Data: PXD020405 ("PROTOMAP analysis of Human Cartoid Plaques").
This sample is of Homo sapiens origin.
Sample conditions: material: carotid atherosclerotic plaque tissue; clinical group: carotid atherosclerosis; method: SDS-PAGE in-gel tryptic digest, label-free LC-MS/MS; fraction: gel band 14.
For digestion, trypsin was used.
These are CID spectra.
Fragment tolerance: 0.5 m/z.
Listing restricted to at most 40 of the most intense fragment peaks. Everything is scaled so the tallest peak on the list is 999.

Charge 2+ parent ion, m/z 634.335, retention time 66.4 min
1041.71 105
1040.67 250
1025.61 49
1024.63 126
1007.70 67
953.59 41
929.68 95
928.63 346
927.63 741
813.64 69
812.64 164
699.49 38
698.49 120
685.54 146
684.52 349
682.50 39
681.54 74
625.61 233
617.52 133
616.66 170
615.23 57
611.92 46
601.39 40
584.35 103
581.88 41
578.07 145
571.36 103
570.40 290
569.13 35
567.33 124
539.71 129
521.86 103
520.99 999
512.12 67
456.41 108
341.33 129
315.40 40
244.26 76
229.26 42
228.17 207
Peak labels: no assignments
Best hit: no reliable match